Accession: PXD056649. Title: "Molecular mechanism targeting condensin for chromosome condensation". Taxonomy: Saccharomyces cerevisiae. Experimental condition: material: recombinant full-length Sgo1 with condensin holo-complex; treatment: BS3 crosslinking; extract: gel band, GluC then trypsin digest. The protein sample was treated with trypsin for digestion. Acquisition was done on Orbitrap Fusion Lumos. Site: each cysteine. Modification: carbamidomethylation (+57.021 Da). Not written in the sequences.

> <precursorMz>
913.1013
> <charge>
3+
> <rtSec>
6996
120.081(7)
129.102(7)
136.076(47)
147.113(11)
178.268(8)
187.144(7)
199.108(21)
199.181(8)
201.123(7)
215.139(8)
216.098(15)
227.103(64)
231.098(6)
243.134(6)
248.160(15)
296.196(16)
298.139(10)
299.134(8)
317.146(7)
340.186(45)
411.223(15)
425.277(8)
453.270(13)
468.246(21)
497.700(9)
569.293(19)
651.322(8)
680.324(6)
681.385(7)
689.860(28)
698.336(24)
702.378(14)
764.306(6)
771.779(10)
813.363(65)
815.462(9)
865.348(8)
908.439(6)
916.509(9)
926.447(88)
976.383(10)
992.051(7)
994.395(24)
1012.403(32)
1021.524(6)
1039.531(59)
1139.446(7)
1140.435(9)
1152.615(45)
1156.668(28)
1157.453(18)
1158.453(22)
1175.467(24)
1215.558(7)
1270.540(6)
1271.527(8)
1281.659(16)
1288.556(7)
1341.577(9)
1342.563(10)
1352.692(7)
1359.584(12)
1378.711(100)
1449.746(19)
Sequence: TNTFCGTTEYLAPELLLDETGYTK
ID confidence: 99%
Other candidates: none
Modified residues: only the fixed ones; Molecular formula: C121H185N27O43S; Calculated mass: 2736.2840 Da; Mass error: -0.7 ppm; Share of listed intensity explained: 84%; Bonds covered: 17 of 23; Source protein: Serine/threonine-protein kinase SCH9 (SCH9, P11792); Residues: 568-591; Species: Saccharomyces cerevisiae; Neutral mass: 2736.282 Da
Ions assigned:
120.081 → imm. F
129.102 → y1-H2O+
136.076 → imm. Y
147.113 → y1+
199.108 → int(PE-CO)
215.139 → int(EL-CO)
216.098 → b2+
227.103 → int(PE)
231.098 → int(TE)
243.134 → int(EL)
248.160 → y2+
298.139 → int(APE)
299.134 → b3-H2O+
317.146 → b3+
340.186 → int(PEL)
411.223 → y3+
453.270 → int(PELL)
468.246 → y4+
569.293 → y5+
680.324 → y6-H2O+
681.385 → int(PELLLD)
689.860 → y12++
698.336 → y6+
764.306 → b7-H2O+
813.363 → y7+
865.348 → b8-H2O+
908.439 → y8-H2O+
926.447 → y8+
994.395 → b9-H2O+
1012.403 → b9+
1021.524 → y9-H2O+
1039.531 → y9+
1152.615 → y10+
1157.453 → b10-H2O+
1158.453 → b10-H2O+ isotope
1175.467 → b10+
1270.540 → b11-H2O+
1271.527 → b11-NH3+
1281.659 → y11+
1288.556 → b11+
1341.577 → b12-H2O+
1342.563 → b12-NH3+
1359.584 → b12+
1378.711 → y12+
1449.746 → y13+